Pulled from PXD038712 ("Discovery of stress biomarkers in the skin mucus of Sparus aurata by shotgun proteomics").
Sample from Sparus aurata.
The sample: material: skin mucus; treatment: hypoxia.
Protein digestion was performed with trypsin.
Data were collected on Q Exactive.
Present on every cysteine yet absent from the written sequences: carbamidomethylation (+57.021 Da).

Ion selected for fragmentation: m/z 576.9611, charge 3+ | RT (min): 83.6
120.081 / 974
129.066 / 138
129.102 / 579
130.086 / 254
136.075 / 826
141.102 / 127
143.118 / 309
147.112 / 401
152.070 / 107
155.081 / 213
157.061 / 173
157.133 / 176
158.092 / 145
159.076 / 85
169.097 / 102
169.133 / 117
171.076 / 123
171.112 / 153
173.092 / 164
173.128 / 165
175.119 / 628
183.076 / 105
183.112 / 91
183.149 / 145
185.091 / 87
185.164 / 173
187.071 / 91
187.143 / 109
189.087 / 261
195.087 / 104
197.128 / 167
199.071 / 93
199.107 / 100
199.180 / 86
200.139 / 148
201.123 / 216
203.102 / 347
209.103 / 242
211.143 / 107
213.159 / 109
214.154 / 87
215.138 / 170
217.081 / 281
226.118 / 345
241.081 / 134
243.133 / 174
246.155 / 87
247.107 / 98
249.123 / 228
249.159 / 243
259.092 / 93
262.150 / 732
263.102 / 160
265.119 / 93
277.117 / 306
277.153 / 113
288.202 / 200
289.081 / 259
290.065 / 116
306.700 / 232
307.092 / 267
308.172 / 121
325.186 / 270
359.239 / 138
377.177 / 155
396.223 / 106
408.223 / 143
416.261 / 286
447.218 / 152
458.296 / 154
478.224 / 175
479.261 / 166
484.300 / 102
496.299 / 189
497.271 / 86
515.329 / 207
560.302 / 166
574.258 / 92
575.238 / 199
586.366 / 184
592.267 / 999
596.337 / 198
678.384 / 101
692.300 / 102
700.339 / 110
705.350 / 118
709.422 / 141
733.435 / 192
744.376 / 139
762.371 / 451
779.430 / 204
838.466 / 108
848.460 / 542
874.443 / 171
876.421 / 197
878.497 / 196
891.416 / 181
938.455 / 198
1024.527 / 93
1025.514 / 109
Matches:
* APQVTVLEEGINTDSR | 0.99
Modified residues: none; Formula: C72H121N21O28; Theoretical neutral mass: 1727.8690 Da; Mass error: -4.3 ppm; Matched intensity: 25%; Bond coverage: 13 of 15; From protein: Supervillin d (svild, A0A671UP99); Position in protein: 788-803; Protein's organism: Sparus aurata; Neutral mass: 1727.861 Da; Order taken from the database: A1-P2, Q3-V4
What each peak is: 592.267 y5, 262.150 y2, 175.119 y1, 762.371 y7, 325.186 internal PQV, 575.238 y5-NH3, 596.337 b6, 891.416 y8, 478.224 y4, 479.261 b5-H2O, 377.177 y3, 158.092 y1-NH3, 709.422 b7, 141.102 a2, 705.350 y6, 838.466 b8, 396.223 b4, 169.097 b2, 1024.527 b10, 574.258 y5-H2O, 497.271 b5